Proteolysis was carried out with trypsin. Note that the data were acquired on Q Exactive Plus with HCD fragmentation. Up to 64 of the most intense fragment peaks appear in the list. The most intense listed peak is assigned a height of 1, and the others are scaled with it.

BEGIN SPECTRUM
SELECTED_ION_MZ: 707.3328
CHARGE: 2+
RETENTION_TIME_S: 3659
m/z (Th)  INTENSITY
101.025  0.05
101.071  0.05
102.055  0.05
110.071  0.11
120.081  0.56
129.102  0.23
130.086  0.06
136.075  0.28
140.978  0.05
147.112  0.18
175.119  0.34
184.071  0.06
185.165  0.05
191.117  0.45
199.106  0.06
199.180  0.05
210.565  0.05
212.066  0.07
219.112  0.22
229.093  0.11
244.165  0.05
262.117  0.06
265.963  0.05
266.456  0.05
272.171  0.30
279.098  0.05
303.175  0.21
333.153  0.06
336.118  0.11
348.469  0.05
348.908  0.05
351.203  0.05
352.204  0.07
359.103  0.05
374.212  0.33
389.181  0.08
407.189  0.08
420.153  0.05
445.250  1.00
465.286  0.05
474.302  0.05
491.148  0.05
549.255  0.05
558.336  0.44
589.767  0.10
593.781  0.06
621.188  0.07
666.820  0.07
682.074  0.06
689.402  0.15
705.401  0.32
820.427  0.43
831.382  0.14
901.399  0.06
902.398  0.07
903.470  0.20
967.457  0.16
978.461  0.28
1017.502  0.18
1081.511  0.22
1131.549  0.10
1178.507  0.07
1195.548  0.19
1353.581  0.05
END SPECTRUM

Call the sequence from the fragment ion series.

With m/z 707.3328 and charge 2+, the precursor has a neutral mass of 1412.651 Da.

Here is the y series, read from the C-terminus and starting from water plus a proton (19.018):
y1 175.119: +156.101 = R
y2 303.175: +128.056 = Q
y3 374.212: +71.037 = A
y4 445.250: +71.038 = A
y5 558.336: +113.086 = L/I
y6 705.401: +147.065 = F
y7 820.427: +115.026 = D
y8 967.457: +147.030 = M(+15.99)
y9 1081.511: +114.054 = N
y10 1195.548: +114.037 = N
Gap between the last y ion and the whole peptide (MH+): 218.11 = a gap that could be A + F

b ladder as read from the N-terminus, with a proton (1.007) as the base:
b2 219.112: +218.105 = a gap that could be A + F
b3 333.153: +114.041 = N

Combined: [218.105]NNM[Oxidation]DFLAAQR. These steps give only the mass of each gap. L = Leu or Ile.

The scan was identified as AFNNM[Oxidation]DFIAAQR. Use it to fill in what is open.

218.105 = AF (calculated 218.106)
The peptide's calculated mass is 1412.651 Da.

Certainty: high, 99%
Marked peaks: 101.071 imm(Q) | 120.081 imm(F) | 175.119 y1 | 191.117 a2 | 219.112 b2 | 229.093 int(NN) | 262.117 int(FN) | 303.175 y2 | 333.153 b3 | 374.212 y3 | 445.250 y4 | 558.336 y5 | 589.767 y10-NH3++ | 705.401 y6 | 820.427 y7 | 903.470 y8-CH4SO | 967.457 y8 | 1017.502 y9-CH4SO | 1081.511 y9 | 1131.549 y10-CH4SO | 1178.507 y10-NH3 | 1195.548 y10